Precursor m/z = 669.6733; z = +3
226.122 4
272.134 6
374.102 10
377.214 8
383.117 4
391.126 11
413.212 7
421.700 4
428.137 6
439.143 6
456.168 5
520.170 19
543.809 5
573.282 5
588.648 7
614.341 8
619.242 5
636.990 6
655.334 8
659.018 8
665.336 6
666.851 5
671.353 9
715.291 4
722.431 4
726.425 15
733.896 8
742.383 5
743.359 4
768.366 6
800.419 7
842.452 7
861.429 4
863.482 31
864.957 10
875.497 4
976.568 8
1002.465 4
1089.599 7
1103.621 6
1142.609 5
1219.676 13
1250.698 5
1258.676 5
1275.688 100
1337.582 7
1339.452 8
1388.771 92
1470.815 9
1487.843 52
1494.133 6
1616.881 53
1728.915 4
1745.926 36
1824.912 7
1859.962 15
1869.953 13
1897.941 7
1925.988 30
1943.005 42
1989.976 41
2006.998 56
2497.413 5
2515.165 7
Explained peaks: 1275.688 = y_11; 1388.771 = y_12; 2006.998 = prec; 1616.881 = y_14; 1487.843 = y_13; 1745.926 = y_15; 863.482 = y_7; 520.170 = b_4; 726.425 = y_6; 1859.962 = y_16; 391.126 = b_3; 864.957 = y_15-NH3^2+; 374.102 = b_3-NH3; 1470.815 = y_13-NH3; 377.214 = y_3; 976.568 = y_8; 413.212 = int(LGNQ); 619.242 = b_5; 543.809 = y_9-H2O^2+; 715.291 = b_6-NH3
Proposed peptide: M[Oxidation]NEEVLGNQIHLHVTTR
Chance of being right: 99%
Could also be: none found
Chemical formula: C84H139N27O28S
Calculated mass: 2006.0004 Da
Precursor error: -1.1 ppm
Bonds covered: 10 of 16
Source protein: Translation initiation factor eIF2B subunit epsilon (Eif2b5, Q8CHW4)
Position in protein: 274-290
Precursor neutral mass: 2005.998 Da

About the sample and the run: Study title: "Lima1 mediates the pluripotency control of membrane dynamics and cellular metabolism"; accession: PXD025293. This one is from Mus musculus. The digest was prepared with trypsin. The peptides were measured on timsTOF Pro. Processing: isotope clusters collapsed and converted to charge 1; other peaks left as measured.